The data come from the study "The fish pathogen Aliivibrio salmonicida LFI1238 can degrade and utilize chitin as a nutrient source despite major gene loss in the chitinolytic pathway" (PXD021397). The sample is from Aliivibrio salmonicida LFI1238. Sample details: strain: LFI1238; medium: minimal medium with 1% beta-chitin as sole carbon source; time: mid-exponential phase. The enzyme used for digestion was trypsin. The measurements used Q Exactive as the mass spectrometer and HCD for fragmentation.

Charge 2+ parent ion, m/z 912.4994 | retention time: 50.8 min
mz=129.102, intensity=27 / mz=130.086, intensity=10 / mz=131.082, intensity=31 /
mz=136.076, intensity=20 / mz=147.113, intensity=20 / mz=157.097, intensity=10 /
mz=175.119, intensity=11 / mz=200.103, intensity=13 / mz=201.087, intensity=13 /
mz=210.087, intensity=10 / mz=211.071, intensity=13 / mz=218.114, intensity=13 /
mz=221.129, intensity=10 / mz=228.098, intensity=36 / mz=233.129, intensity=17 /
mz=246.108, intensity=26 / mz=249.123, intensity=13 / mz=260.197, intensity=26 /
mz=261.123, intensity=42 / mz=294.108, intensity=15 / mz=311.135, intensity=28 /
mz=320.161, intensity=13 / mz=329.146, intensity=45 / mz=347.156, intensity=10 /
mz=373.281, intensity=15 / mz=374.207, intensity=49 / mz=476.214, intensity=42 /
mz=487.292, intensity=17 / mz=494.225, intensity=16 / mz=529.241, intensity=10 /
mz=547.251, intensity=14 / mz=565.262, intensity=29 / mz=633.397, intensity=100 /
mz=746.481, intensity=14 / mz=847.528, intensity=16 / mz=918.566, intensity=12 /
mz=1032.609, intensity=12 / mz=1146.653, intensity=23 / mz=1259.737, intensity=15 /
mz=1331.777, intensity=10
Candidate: (+57.02)-TSTFALNNATLPYIIK
ID confidence: 0.75
Other candidates: none
Peak identities:
mz,ion
129.102,y1-H2O+
130.086,y1-NH3+
131.082,a1+
136.076,imm Y
147.113,y1+
218.114,a2+
221.129,int. TF-CO
228.098,b2-H2O+
233.129,int. PY-CO
246.108,b2+
249.123,int. TF
260.197,y2+
261.123,int. PY
320.161,int. TFA
329.146,b3-H2O+
347.156,b3+
373.281,y3+
374.207,int. LPY
476.214,b4-H2O+
487.292,int. LPYI
494.225,b4+
547.251,b5-H2O+
565.262,b5+
633.397,y5+
746.481,y6+
847.528,y7+
918.566,y8+
1032.609,y9+
1146.653,y10+
1259.737,y11+